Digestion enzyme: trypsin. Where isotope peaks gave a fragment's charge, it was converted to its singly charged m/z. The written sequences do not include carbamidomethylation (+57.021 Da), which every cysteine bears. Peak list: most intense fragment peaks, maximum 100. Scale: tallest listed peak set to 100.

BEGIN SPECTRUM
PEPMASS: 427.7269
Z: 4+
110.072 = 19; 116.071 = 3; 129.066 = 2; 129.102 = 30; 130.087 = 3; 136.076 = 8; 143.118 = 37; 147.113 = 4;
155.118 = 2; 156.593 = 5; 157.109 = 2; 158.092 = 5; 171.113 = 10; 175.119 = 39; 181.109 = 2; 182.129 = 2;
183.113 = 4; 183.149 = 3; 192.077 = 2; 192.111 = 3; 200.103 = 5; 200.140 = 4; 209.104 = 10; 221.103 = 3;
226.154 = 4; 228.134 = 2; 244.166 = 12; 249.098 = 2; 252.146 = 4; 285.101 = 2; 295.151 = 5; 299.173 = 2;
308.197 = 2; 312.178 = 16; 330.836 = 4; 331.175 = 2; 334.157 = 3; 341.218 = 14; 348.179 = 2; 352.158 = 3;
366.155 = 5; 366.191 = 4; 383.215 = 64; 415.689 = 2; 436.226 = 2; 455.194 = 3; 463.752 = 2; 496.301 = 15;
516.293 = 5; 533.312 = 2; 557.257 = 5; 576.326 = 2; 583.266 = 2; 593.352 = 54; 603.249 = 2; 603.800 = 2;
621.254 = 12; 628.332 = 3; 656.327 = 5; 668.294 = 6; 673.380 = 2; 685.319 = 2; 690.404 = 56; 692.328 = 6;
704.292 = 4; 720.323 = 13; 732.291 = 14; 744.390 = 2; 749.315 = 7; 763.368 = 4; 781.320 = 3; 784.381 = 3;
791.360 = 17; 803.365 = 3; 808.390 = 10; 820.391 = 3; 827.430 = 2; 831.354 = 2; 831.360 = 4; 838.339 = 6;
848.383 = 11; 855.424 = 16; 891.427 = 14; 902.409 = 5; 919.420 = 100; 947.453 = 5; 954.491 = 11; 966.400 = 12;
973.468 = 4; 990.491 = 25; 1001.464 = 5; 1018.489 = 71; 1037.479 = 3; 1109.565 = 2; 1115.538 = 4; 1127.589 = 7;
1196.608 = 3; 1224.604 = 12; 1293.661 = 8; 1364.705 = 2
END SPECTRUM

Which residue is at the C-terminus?
Arginine (R).

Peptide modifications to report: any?
Yes, it is modified: oxidation on M5.

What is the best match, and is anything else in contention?
1. AVQHM[+15.9949]HAQVPPIAHR [99%]

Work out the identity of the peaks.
{"110.072": "Imm-H", "143.118": "a2", "156.593": "y2^2+", "157.109": "y1-18", "158.092": "y1-17", "171.113": "b2", "175.119": "y1", "181.109": "internal-HA-28", "192.111": "y3^2+", "200.103": "internal-AQ", "200.140": "internal-VQ-28", "209.104": "internal-HA", "228.134": "internal-VQ", "285.101": "internal-HM[+15.9949]", "295.151": "y2-17", "299.173": "b3", "308.197": "internal-PPI", "312.178": "y2", "366.191": "y3-17", "383.215": "y3", "436.226": "b4", "496.301": "y4", "516.293": "internal-PPIAH", "576.326": "y5-17", "583.266": "b5", "593.352": "y5", "656.327": "b6-64", "673.380": "y6-17", "690.404": "y6", "692.328": "a6", "720.323": "b6", "763.368": "a7", "791.360": "b7", "855.424": "b8-64", "891.427": "a8", "919.420": "b8", "954.491": "b9-64", "990.491": "a9", "1001.464": "b9-17", "1018.489": "b9", "1115.538": "b10"}

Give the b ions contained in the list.
b2, b3, b4, b5, b6, b7, b8, b9 and b10.

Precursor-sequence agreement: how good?
By calculation the m/z is 427.7270, which means an error of -0.1 ppm.

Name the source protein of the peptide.
Cyclin-G-associated kinase (LOC118262157, A0A9R0E2S4, Spodoptera frugiperda), residues 153 to 167; it is shared, with other genes numbering 2.

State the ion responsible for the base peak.
At m/z 919.420: b8, corresponding to the first 8 residues (AVQHMHAQ), charge 1+.